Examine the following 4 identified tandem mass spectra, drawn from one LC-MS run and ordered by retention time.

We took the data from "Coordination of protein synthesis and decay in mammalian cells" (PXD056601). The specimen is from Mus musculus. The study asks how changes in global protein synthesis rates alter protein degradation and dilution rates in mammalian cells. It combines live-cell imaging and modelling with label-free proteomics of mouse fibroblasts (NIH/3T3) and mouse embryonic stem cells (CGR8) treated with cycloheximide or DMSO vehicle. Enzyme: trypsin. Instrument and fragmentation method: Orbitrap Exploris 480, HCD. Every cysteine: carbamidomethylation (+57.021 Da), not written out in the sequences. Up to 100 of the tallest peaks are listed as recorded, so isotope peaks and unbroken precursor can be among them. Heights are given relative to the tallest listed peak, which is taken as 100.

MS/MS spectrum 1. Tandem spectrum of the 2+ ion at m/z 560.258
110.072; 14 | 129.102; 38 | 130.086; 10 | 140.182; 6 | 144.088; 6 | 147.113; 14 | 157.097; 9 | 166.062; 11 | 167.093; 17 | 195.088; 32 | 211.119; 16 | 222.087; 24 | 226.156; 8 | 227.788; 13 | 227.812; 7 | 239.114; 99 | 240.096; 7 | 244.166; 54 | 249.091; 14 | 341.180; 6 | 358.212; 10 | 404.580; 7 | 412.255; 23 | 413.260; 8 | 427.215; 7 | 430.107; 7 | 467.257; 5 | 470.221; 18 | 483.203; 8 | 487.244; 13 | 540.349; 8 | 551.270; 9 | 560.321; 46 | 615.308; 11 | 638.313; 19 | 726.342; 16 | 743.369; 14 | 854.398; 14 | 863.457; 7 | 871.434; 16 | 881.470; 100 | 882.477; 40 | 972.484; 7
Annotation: [(129.10, "y1-H2O"), (130.09, "y1-NH3"), (147.11, "y1"), (226.16, "y2-H2O"), (244.17, "y2"), (249.09, "b2"), (341.18, "y3-NH3"), (358.21, "y3"), (427.22, "y7-H2O²⁺"), (470.22, "y4-NH3"), (487.24, "y4"), (615.31, "y5"), (726.34, "y6-NH3"), (743.37, "y6"), (854.40, "y7-NH3"), (871.43, "y7"), (972.48, "y8")]
Proposed sequence: M[+15.9949]TQQQENPK
Reliability: 0.99

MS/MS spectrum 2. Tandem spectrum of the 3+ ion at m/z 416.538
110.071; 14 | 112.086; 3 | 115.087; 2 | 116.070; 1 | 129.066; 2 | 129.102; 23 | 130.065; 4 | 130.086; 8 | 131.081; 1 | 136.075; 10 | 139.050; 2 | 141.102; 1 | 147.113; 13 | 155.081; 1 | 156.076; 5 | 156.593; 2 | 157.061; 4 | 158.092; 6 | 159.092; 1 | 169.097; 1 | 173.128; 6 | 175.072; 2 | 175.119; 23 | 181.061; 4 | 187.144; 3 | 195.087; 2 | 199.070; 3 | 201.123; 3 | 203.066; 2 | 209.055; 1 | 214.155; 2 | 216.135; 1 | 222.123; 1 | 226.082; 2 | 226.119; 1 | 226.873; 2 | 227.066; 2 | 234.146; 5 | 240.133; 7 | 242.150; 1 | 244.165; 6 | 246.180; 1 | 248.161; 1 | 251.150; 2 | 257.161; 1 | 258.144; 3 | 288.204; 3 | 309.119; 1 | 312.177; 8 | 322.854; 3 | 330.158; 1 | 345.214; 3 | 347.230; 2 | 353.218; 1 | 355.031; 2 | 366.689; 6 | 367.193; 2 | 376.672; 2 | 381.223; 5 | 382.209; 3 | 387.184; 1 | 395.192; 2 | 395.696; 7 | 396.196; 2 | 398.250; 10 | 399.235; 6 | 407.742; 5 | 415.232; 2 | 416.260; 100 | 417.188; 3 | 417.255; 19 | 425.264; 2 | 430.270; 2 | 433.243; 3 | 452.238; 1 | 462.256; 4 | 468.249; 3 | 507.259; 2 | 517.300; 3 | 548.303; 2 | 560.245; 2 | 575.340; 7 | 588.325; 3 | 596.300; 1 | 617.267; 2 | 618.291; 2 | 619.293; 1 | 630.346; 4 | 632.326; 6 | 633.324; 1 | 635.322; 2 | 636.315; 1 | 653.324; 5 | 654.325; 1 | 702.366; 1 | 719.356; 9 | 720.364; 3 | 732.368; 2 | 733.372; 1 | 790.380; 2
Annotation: [(110.07, "H immonium"), (129.10, "y1-H2O"), (130.09, "y1-NH3"), (136.08, "Y immonium"), (147.11, "y1"), (226.08, "b2-H2O"), (227.07, "b2-NH3"), (257.16, "y2-H2O"), (258.14, "y2-NH3"), (387.18, "y7-NH3²⁺"), (395.70, "y7²⁺"), (396.20, "y7²⁺ iso1"), (415.23, "y4-H2O"), (433.24, "y4"), (452.24, "y8²⁺"), (596.30, "y5"), (635.32, "y6-H2O"), (653.32, "y6"), (654.33, "y6 iso1"), (790.38, "y7")]
Proposed sequence: ENTLHGYGTQK
Reliability: 0.99

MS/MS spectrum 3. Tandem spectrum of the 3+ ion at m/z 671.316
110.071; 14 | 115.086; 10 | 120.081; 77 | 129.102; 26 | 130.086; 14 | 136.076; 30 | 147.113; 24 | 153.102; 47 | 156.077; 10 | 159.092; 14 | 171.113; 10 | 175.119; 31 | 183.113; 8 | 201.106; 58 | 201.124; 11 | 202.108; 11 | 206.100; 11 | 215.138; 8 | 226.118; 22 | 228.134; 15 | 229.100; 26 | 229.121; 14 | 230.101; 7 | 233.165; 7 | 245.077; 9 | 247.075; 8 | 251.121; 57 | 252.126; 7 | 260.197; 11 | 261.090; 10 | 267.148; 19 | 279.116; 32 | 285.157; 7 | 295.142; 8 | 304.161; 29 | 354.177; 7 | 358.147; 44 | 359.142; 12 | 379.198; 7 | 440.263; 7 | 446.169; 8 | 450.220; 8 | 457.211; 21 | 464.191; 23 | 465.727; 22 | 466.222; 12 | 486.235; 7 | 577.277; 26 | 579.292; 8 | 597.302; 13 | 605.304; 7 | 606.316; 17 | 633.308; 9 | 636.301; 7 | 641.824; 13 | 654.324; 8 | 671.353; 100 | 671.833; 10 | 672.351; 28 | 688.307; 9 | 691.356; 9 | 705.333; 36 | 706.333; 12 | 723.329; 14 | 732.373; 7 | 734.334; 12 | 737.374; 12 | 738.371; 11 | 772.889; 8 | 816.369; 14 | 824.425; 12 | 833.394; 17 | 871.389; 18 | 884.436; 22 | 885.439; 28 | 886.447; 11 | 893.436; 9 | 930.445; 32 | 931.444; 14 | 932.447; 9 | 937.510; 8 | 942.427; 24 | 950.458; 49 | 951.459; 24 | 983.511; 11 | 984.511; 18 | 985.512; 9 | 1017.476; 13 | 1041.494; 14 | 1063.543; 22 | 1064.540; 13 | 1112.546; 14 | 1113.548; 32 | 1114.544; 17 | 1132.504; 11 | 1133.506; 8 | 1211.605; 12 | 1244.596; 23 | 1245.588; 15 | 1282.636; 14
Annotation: [(120.08, "F immonium"), (175.12, "y1"), (267.15, "a2"), (285.16, "internal GNL"), (295.14, "b2"), (304.16, "y2"), (354.18, "internal PQQ"), (457.21, "y7-NH3²⁺"), (464.19, "y3"), (465.73, "y7²⁺"), (577.28, "y4"), (579.29, "b5"), (633.31, "b6-NH3"), (688.31, "y5-NH3"), (705.33, "y5"), (706.33, "y5 iso1"), (732.37, "b7-NH3"), (816.37, "y6-NH3"), (833.39, "y6"), (930.45, "y7"), (931.44, "y7 iso1"), (932.45, "y7 iso2"), (1017.48, "y8"), (1132.50, "y9"), (1133.51, "y9 iso1")]
Proposed sequence: FFGNLAVMDSPQQICER
Reliability: 0.99

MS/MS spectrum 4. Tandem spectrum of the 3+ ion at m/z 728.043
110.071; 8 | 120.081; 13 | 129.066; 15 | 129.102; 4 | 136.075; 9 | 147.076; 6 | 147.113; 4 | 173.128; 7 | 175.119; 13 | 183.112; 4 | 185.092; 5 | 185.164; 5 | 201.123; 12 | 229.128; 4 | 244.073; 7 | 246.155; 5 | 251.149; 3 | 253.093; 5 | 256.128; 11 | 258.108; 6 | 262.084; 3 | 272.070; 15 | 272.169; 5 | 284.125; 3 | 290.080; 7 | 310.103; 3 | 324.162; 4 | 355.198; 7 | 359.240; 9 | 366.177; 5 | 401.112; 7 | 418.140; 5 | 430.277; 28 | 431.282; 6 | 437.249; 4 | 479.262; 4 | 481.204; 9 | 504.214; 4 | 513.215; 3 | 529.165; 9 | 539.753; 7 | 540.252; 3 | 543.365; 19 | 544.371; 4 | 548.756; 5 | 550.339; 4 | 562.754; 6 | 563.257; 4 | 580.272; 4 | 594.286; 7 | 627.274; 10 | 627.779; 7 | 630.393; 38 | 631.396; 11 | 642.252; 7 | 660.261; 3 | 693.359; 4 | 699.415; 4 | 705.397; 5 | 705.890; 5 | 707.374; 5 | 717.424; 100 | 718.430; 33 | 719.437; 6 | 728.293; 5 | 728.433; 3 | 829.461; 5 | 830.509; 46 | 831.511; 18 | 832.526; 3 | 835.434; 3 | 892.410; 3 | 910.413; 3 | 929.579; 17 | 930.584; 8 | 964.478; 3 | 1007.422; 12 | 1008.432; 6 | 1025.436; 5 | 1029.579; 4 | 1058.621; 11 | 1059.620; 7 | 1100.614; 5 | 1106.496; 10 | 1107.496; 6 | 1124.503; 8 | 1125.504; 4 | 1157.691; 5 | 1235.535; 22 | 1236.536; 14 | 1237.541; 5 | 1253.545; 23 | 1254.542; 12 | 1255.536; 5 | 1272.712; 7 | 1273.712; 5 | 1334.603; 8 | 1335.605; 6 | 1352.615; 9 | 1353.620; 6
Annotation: [(110.07, "H immonium"), (173.13, "internal LS-CO"), (175.12, "y1"), (183.11, "internal LS-H2O"), (201.12, "internal LS"), (229.13, "y2-NH3"), (246.16, "y2"), (251.15, "internal LH"), (253.09, "internal HD"), (258.11, "internal EQ"), (262.08, "a2"), (272.07, "b2-H2O"), (290.08, "b2"), (359.24, "y3"), (366.18, "internal LHD"), (401.11, "b3-H2O"), (418.14, "internal CEQ"), (430.28, "y4"), (431.28, "y4 iso1"), (479.26, "internal ILHD"), (481.20, "internal HDVE"), (504.21, "b8-H2O²⁺"), (529.17, "b4-H2O"), (543.37, "y5"), (544.37, "y5 iso1"), (562.75, "b9²⁺"), (563.26, "b9²⁺ iso1"), (627.27, "b10²⁺"), (627.78, "b10²⁺ iso1"), (630.39, "y6"), (631.40, "y6 iso1"), (642.25, "b5-H2O"), (660.26, "b5"), (699.42, "y7-H2O"), (705.40, "y13²⁺"), (717.42, "y7"), (718.43, "y7 iso1"), (719.44, "y7 iso2"), (830.51, "y8"), (831.51, "y8 iso1"), (910.41, "b7"), (929.58, "y9"), (930.58, "y9 iso1"), (1007.42, "b8-H2O"), (1008.43, "b8-H2O iso1"), (1025.44, "b8"), (1058.62, "y10"), (1059.62, "y10 iso1"), (1106.50, "b9-H2O"), (1107.50, "b9-H2O iso1"), (1124.50, "b9"), (1125.50, "b9 iso1"), (1157.69, "y11"), (1235.54, "b10-H2O"), (1236.54, "b10-H2O iso1"), (1237.54, "b10-H2O iso2"), (1253.55, "b10"), (1254.54, "b10 iso1"), (1255.54, "b10 iso2"), (1272.71, "y12"), (1273.71, "y12 iso1"), (1334.60, "b11-H2O"), (1335.61, "b11-H2O iso1"), (1352.62, "b11"), (1353.62, "b11 iso1")]
Proposed sequence: ECEQILHDVEVLSSLALAR
Reliability: 0.99